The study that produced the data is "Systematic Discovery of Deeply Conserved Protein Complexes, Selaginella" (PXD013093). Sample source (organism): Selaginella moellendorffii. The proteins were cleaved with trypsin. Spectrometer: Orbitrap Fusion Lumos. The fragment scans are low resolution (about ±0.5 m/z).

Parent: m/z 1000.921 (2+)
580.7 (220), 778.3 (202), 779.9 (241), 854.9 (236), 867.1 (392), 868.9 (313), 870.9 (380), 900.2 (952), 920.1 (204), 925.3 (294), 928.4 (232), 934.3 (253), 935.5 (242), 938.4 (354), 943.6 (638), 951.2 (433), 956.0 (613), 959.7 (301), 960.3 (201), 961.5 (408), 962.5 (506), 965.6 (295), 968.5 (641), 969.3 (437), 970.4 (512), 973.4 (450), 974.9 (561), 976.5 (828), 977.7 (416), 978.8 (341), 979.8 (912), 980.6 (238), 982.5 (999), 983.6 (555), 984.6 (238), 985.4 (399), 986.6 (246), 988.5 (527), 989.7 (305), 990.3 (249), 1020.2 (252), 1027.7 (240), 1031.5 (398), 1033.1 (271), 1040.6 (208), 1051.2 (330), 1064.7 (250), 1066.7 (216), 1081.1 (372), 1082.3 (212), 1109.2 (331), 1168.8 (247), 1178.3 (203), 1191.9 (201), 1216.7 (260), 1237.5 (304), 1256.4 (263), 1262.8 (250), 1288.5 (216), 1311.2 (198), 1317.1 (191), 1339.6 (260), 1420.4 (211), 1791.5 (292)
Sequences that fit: no confident match
Measured neutral mass: 1999.827 Da